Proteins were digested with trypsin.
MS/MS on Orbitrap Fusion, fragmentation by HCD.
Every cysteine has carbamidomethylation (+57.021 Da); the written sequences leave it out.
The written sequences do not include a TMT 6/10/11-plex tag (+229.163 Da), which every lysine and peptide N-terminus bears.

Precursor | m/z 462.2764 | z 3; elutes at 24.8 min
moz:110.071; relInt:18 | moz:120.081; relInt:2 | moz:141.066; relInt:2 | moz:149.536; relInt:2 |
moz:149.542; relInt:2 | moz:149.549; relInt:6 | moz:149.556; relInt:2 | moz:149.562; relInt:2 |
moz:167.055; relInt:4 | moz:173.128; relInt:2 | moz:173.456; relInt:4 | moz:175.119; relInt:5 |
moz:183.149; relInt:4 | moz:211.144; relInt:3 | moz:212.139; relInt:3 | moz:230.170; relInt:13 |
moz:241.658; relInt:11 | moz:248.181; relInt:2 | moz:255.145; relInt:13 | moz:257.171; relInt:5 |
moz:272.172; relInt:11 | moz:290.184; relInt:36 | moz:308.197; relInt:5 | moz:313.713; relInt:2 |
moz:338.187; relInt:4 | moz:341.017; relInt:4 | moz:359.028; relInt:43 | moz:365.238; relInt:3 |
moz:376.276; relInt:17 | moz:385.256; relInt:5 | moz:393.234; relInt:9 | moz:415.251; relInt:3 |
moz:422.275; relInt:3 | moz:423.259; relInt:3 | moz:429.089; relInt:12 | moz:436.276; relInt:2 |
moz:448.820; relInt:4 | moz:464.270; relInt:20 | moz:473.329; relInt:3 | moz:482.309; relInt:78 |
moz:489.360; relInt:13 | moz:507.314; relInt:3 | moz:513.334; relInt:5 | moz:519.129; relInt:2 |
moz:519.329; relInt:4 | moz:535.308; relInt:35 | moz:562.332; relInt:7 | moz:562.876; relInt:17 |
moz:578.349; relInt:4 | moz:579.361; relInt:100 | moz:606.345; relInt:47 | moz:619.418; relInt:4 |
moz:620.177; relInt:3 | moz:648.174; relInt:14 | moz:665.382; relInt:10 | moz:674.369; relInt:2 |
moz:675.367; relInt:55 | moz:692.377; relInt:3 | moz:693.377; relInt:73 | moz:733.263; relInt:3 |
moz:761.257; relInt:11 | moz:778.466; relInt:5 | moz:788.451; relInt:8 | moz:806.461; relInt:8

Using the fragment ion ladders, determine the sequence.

Precursor m/z 462.2764, charge 3+, neutral mass 1383.807 Da.

y ions in order from the C-terminus, measured from water plus a proton (19.018):
y1 175.119: +156.101 = R
y2 272.172: +97.053 = P
y3 385.256: +113.084 = L/I
y4 482.309: +97.053 = P
y5 579.361: +97.052 = P
Spacing between the final y ion and MH+: 805.45 = unidentified residues

From the N-terminus, the b series, with one proton (1.007) as its origin:
b1 393.234: +392.227 = Y with the terminal +229.16
b2 464.270: +71.036 = A
b3 535.308: +71.038 = A
b4 606.345: +71.037 = A
b5 693.377: +87.032 = S
b6 806.461: +113.084 = L/I

YAAASLPPLPR is the matched peptide, and its calculated mass is 1383.808 Da. The masses do not tell L from I, so that choice is not read from the ladders.

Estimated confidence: 99%
Annotation: y5 = 579.361, y4 = 482.309, b5 = 693.377, b5-H2O = 675.367, b4 = 606.345, y5++ = 290.184, b3 = 535.308, b2 = 464.270, whole tag = 230.170, y2-NH3 = 255.145, y4++ = 241.658, y2 = 272.172, a5 = 665.382, b1 = 393.234, b6 = 806.461, b6-H2O = 788.451, y5-NH3 = 562.332, internal-LPP = 308.197, y3 = 385.256, a6 = 778.466, y1 = 175.119, a4 = 578.349, internal-LP-CO = 183.149, a1 = 365.238, a3 = 507.314, internal-LP = 211.144, a2 = 436.276